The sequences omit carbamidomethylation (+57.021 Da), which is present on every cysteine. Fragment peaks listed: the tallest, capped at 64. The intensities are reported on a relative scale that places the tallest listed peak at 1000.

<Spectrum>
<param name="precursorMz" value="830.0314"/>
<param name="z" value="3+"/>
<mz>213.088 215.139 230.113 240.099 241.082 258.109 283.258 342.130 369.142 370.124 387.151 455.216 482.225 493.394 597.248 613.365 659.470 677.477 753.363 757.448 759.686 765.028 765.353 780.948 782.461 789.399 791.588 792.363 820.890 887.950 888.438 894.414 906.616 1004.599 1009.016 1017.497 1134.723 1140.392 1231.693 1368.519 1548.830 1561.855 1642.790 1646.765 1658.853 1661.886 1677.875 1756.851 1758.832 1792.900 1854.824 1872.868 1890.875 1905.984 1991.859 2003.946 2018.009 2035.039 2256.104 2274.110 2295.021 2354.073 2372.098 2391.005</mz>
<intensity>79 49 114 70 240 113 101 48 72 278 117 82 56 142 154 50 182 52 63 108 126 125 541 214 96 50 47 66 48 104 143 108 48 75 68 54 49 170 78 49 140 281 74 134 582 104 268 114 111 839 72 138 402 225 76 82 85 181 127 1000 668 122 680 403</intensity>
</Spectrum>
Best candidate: QEEIDES[+79.9663]DDDLDDK[+4.0251]PS[+79.9663]PIK[+4.0251]K[+4.0251] (0.99)
Formula: C96H144[2H]12N24O48P2
Calculated monoisotopic mass: 2487.0732 Da
Precursor mass error: -0.3 ppm
Matched intensity: 23%
Backbone bonds with an ion: 7 of 19
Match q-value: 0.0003
Source protein: Arf-GAP with SH3 domain, ANK repeat and PH domain-containing protein 1 (ASAP1, Q9ULH1)
Position in protein: 711-730
Labelled peaks: a2+ at 230.113; b2-H2O+ at 240.099; b2-NH3+ at 241.082; b2+ at 258.109; y2+ at 283.258; b3-H2O+ at 369.142; b3-NH3+ at 370.124; b3+ at 387.151; b4-H2O+ at 482.225; y4+ at 493.394; b5-H2O+ at 597.248; y6-H3PO4+ at 659.470; y6+ at 757.448; y13++ at 789.399; y7-H3PO4+ at 791.588; y15-H3PO4++ at 888.438; y8-H3PO4+ at 906.616; y8+ at 1004.599; y10-H3PO4+ at 1134.723; y16-H3PO4+ at 1890.875; y17-H3PO4+ at 2003.946

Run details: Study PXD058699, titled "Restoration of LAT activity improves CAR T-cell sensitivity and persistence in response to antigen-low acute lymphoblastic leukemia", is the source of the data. Species: Homo sapiens. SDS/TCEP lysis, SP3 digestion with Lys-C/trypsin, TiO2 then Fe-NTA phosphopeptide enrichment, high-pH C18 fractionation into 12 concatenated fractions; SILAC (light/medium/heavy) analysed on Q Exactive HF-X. Proteolytic enzyme: trypsin. Tandem mass spectra were obtained on Q Exactive HF-X. The software merged each recognised isotope cluster into one peak at charge 1.